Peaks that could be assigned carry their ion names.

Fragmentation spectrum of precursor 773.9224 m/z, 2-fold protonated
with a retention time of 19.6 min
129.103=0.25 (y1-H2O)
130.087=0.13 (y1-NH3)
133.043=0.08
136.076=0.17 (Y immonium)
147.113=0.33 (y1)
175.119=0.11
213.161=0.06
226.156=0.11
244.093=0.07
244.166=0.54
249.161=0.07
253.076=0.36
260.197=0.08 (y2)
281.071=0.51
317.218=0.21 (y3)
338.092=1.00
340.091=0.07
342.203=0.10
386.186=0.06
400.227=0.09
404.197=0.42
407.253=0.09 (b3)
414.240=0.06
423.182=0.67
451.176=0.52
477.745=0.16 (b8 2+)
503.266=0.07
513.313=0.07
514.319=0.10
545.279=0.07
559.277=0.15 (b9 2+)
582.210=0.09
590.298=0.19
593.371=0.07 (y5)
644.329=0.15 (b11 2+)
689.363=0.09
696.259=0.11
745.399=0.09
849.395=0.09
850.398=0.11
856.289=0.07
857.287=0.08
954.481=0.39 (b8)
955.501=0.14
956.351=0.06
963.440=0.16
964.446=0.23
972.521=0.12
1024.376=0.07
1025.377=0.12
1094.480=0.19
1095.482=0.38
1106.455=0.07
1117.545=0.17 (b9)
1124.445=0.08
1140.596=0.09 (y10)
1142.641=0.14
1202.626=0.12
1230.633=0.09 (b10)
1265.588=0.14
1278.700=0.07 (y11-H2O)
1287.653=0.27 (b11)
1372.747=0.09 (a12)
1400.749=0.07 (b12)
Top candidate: IHRPAYTDYIGIK
Confidence: almost certain
PTMs: none
Mass error: -0.1 ppm
Bond coverage: 6 of 12
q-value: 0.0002
Measured neutral mass: 1545.830 Da
Order taken from the database: I1-R3, P4-D8

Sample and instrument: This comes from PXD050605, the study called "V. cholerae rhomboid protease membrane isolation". Source species: Vibrio cholerae O1 biovar El Tor str. N16961. Recorded for this sample: strain: N16961; material: membrane fraction; fraction: gel band 10. The peptides result from digestion with trypsin. Acquisition instrument: Orbitrap Fusion Lumos.